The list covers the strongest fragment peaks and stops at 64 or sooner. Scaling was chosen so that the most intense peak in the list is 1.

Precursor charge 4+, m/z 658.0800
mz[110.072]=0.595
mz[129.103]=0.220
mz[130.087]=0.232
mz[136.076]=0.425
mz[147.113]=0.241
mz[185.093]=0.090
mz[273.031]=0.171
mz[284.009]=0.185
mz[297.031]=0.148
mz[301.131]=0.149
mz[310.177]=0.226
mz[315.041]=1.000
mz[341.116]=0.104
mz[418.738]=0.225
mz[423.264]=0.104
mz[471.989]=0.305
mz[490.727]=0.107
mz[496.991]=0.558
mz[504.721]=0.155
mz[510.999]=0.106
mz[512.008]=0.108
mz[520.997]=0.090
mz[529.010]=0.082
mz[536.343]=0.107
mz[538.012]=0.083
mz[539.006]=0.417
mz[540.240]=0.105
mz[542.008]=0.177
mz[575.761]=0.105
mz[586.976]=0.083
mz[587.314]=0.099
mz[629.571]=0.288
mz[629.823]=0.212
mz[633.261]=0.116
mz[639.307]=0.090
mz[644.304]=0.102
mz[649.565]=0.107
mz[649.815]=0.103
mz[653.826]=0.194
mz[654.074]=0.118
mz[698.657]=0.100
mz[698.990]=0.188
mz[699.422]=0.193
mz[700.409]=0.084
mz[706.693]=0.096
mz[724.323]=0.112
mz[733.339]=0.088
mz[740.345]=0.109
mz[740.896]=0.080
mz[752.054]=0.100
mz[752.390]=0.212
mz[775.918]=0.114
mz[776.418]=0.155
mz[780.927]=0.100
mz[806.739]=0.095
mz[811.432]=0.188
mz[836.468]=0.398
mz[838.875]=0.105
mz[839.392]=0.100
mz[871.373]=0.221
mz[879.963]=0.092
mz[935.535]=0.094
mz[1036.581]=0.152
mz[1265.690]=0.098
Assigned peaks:
y1+	147.113
y2+	310.177
y3+	423.264
y4+	536.343
y6+	836.468
y6++	418.738
y7+	935.535
y8+	1036.581
y10+	1265.690
y13++	775.918
y14++	811.432
y15++	879.963
y15+++	586.976
y18+++	706.693
y19+++	752.390
y20+++	806.739
y21++++	629.571
b6+	740.345
b7+	871.373
b8++	504.721
b9++	540.240
b10++	575.761
b13++	733.339
b17+++	644.304
b18+++	698.657
y1-H2O+	129.103
y1-NH3+	130.087
b13-H2O++	724.323
b15-H2O++	838.875
parent-NH3++++	653.826
int. YH	301.131
Imm-H	110.072
Imm-Y	136.076
y15+++ iso1	587.314
y21++++ iso1	629.823
parent-NH3++++ iso1	654.074
b18+++ iso1	698.990
y13++ iso1	776.418
Call: NPYHN(+0.98)LMHAADVTQTVHYLLYK
Probability: 60%
Not ruled out: N(+0.98)PYHNLMHAADVTQTVHYLLYK (confidence 40%)
Protein's organism: Homo sapiens

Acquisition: Taxon: Homo sapiens. Protease for the digest: trypsin. Fragmented by HCD.